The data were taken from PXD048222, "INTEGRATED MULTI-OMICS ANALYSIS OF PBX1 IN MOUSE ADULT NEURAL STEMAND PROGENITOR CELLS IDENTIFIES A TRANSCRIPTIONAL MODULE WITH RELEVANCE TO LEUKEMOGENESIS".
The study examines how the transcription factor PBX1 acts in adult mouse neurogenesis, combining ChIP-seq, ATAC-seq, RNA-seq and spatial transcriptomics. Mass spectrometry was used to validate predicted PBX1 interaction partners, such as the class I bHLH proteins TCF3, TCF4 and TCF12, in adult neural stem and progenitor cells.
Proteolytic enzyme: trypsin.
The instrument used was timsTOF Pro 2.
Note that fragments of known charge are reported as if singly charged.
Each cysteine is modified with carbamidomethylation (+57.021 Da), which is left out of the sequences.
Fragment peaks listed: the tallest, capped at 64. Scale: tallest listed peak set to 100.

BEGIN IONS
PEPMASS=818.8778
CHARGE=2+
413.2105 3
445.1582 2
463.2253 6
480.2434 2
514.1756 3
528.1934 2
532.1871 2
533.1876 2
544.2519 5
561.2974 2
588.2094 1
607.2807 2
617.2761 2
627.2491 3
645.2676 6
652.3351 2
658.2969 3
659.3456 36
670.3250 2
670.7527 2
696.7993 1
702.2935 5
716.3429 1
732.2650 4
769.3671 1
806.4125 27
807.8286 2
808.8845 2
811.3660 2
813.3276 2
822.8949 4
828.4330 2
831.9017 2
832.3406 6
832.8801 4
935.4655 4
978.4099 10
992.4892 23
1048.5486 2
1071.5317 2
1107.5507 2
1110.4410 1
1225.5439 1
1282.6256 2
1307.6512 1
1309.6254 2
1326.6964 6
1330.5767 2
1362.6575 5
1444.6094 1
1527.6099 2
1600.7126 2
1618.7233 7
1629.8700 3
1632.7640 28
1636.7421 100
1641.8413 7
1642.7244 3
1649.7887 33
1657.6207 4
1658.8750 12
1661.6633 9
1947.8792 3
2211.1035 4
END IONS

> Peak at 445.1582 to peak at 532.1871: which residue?
Observed difference: 87.0289. Matching residue: serine (S). Residue mass: 87.0320.

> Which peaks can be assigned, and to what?
445.1582 → b4
463.2253 → y4
514.1756 → b5-H2O
532.1871 → b5
617.2761 → a6
645.2676 → b6
659.3456 → y6
702.2935 → b7
806.4125 → y7
813.3276 → b8-H2O
935.4655 → y8
978.4099 → b9
992.4892 → y9
1444.6094 → b14-H2O
1636.7421 → precursor

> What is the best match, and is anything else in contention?
VDDDSLGEFPVSNSR
Estimated probability: 99%
Other contenders: none

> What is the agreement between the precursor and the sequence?
Error in ppm: +2.1 (calculated m/z 818.8761).

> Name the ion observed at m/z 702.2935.
The peak at m/z 702.2935 is the ion b7, which here means the first 7 residues (VDDDSLG), charge 1+.

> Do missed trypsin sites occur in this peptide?
Zero.